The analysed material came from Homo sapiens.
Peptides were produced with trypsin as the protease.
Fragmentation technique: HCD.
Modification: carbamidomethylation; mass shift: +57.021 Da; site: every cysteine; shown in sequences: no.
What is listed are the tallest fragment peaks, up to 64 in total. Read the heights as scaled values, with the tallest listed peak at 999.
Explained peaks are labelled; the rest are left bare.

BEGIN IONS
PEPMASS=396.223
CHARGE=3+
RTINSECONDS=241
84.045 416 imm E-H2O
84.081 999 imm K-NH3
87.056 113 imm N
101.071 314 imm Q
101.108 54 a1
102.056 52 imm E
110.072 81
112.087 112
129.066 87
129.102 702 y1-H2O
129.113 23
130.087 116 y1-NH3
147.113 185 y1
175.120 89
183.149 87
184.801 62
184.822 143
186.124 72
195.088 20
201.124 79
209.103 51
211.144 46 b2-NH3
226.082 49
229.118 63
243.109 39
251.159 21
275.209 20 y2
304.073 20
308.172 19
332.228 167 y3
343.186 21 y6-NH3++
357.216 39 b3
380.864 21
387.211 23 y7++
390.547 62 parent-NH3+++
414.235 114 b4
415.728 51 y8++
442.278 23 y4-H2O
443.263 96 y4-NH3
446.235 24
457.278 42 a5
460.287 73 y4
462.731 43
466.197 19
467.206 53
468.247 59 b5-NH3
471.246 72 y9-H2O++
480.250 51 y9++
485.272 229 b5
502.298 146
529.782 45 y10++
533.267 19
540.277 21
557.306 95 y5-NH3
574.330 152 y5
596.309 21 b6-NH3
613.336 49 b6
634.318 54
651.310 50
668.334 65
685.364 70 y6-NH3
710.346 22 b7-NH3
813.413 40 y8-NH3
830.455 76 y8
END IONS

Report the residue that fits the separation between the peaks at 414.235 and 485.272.
The peaks are 71.037 apart, matching alanine (A) with residue mass 71.037.

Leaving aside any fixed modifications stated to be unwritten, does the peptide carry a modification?
None to report.

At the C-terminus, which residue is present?
Lysine, K.

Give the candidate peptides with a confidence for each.
KVEGAQNQGKK
Confidence: almost certain

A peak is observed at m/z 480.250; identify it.
The ion y9++ gives the peak at m/z 480.250; it corresponds to the last 9 residues (EGAQNQGKK), charge 2+.

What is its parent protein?
Ribosome-binding protein 1 (RRBP1, Q9P2E9), residues 301 to 311.